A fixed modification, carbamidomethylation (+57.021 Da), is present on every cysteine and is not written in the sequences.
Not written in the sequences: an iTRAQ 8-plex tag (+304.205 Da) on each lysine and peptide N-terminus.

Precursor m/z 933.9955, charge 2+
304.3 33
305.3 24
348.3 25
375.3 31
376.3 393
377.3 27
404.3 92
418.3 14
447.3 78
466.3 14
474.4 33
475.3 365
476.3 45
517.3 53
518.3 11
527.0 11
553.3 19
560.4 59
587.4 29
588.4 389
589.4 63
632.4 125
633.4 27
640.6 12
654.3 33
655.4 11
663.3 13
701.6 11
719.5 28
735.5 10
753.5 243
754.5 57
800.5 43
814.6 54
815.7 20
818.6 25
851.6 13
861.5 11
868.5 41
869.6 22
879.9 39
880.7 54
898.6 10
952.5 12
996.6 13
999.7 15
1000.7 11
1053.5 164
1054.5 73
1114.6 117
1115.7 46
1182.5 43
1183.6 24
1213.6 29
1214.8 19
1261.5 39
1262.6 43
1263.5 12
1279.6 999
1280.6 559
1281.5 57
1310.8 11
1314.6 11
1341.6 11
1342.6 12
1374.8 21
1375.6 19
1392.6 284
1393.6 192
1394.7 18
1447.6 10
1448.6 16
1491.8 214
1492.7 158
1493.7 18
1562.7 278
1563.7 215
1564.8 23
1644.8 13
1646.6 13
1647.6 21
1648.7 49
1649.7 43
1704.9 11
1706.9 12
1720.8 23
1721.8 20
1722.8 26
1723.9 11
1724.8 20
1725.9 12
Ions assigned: 466.3 (y4); 553.3 (y5 +S); 654.3 (y6 +T); 753.5 (y7 +V); 868.5 (y8 +D); 1053.5 (y10 +GQ); 1182.5 (y11 +E); 1279.6 (y12 +P); 1392.6 (y13 +L); 1491.8 (y14 +V); 376.3 (b1 +A); 475.3 (b2 +V); 588.4 (b3 +L); 814.6 (b5 +PE); 1114.6 (b8 +GQD); 1213.6 (b9 +V); 1261.5 (y12-18); 1262.6 (y12-17); 1374.8 (y13-18); 348.3 (a1); 447.3 (a2); 560.4 (a3); 476.3 (b2+i); 589.4 (b3+i); 655.4 (y6+i); 754.5 (y7+i); 815.7 (b5+i); 869.6 (y8+i); 1054.5 (y10+i); 1115.7 (b8+i); 1183.6 (y11+i); 1214.8 (b9+i); 1263.5 (y12-17+i); 1280.6 (y12+i); 1393.6 (y13+i); 1492.7 (y14+i)
Candidate: AVLPEGQDVTSGFSR (almost certain, 99%)
Modifications: only the fixed ones; Calculated mass: 1865.9790 Da; Bond coverage: 10 of 14; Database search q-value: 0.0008; Protein: tRNA (guanine(37)-N1)-methyltransferase (Trmt5, A6HC55); Protein positions: 180-194

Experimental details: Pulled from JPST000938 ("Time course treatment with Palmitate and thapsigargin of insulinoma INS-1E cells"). The sample analysed here came from Rattus rattus. Sample details: material: INS-1E insulinoma cells; strain: INS-1E. The digest was prepared with trypsin. Instrument: LTQ Orbitrap Velos; fragmentation: CID. The fragment scans are low resolution (about ±0.5 m/z).